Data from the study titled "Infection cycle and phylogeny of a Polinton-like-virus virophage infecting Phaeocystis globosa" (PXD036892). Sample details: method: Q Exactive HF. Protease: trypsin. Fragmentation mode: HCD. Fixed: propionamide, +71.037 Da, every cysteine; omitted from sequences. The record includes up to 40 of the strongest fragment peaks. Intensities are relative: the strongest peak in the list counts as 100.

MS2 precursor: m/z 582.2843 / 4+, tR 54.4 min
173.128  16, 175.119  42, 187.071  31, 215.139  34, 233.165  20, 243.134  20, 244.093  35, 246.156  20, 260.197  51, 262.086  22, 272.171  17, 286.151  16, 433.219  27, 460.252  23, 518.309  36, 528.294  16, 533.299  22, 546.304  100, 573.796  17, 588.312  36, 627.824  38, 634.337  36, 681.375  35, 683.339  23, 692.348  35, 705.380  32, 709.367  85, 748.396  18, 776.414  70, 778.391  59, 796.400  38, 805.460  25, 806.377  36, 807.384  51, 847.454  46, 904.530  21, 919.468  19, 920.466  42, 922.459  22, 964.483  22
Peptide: ERFLYSM(+15.99)EGVNHAAATSGEIK
Match confidence: 99%
Other contenders: none close
Calculated monoisotopic mass: 2325.1059 Da; Mass error: +0.9 ppm; Share of listed intensity explained: 61%; Bonds covered: 12 of 20; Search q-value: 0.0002; Observed mass: 2325.108 Da; Order not shown by the fragments: E1-R2, G9-H12, T16-E19, I20-K21
Fragment annotation:
546.30 → b4
709.37 → b5
776.41 → y8
778.39 → b6-H2O
260.20 → y2
847.45 → y9
796.40 → b6
627.82 → y13++
634.34 → y6
518.31 → a4
692.35 → y14++
681.38 → a5
215.14 → int(EI-CO)
705.38 → y7
187.07 → int(EG)
433.22 → b3
683.34 → y14-H2O++
243.13 → int(EI)
286.15 → b2
528.29 → b4-H2O